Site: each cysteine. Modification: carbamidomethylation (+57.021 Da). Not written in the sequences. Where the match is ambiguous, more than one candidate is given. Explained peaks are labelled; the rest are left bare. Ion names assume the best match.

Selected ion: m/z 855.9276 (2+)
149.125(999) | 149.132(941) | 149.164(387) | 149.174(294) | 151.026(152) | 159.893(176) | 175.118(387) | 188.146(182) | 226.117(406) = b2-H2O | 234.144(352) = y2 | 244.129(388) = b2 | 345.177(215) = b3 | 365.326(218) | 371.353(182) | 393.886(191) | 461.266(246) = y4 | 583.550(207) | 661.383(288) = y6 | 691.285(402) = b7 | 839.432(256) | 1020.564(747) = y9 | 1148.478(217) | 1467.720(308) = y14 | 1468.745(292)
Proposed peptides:
- DKTGSSDPYVTVQVSK	fairly high, 90%
PTMs: none; Elemental formula: C73H119N19O28; Theoretical neutral mass: 1709.8472 Da; Error: -3.8 ppm; Share of listed intensity explained: 40%; Cleavages seen: 6 of 15; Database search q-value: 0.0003; Protein match: Protein unc-13 homolog B (UNC13B, O14795); Position in protein: 616-631; Species: Homo sapiens; Precursor neutral mass: 1709.841 Da; Residues the ladder does not order: D1-K2, G4-D7, P8-V10, T11-V12, Q13-V14, S15-K16

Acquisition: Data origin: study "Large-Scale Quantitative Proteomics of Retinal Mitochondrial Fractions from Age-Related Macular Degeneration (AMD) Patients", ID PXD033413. The sample derives from Homo sapiens. Digestion was done with trypsin. Spectra were acquired on Orbitrap Fusion Lumos.